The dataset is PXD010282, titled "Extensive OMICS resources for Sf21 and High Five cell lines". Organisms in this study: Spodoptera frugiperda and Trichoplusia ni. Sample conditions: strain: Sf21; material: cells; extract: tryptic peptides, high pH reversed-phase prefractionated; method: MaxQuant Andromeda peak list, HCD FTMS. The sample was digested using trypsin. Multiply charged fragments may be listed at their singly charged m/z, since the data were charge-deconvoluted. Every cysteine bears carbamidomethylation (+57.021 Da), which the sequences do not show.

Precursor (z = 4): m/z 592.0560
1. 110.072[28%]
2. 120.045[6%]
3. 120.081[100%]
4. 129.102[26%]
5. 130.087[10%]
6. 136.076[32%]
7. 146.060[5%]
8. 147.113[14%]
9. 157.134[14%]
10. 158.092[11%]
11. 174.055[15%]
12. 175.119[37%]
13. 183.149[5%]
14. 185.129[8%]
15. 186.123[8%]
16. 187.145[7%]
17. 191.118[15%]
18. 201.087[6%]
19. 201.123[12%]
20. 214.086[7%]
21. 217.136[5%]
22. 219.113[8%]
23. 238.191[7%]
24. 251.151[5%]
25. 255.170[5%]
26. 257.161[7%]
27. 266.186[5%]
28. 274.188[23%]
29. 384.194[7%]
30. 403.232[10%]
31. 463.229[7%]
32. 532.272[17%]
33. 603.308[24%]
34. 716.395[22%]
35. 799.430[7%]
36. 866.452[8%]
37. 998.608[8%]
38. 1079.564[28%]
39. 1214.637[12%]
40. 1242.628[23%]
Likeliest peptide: FAGKPEHVVNYLFM(ox)LAEEVR
Chance of being right: 99%
Chemical formula: C109H165N27O30S | Calculated monoisotopic mass: 2364.1936 Da | Precursor error: +0.5 ppm | Precursor neutral mass: 2364.195 Da | Order not fixed by the main ion series: F1-A2, G3-H7, V9-N10, L12-M14
Matched peaks:
1. 110.072[28%] = H immonium
2. 120.045[6%] = unassigned
3. 120.081[100%] = F immonium
4. 129.102[26%] = unassigned
5. 130.087[10%] = unassigned
6. 136.076[32%] = Y immonium
7. 146.060[5%] = unassigned
8. 147.113[14%] = unassigned
9. 157.134[14%] = int LA-CO
10. 158.092[11%] = y(1)-NH3
11. 174.055[15%] = unassigned
12. 175.119[37%] = y(1)
13. 183.149[5%] = unassigned
14. 185.129[8%] = int LA
15. 186.123[8%] = int GK
16. 187.145[7%] = unassigned
17. 191.118[15%] = a(2)
18. 201.087[6%] = int AE
19. 201.123[12%] = unassigned
20. 214.086[7%] = unassigned
21. 217.136[5%] = unassigned
22. 219.113[8%] = b(2)
23. 238.191[7%] = unassigned
24. 251.151[5%] = unassigned
25. 255.170[5%] = unassigned
26. 257.161[7%] = y(2)-NH3
27. 266.186[5%] = unassigned
28. 274.188[23%] = y(2)
29. 384.194[7%] = b(7)++
30. 403.232[10%] = y(3)
31. 463.229[7%] = int PEHV
32. 532.272[17%] = y(4)
33. 603.308[24%] = y(5)
34. 716.395[22%] = y(6)
35. 799.430[7%] = y(7)-CH4SO
36. 866.452[8%] = b(8)
37. 998.608[8%] = unassigned
38. 1079.564[28%] = b(10)
39. 1214.637[12%] = a(11)
40. 1242.628[23%] = b(11)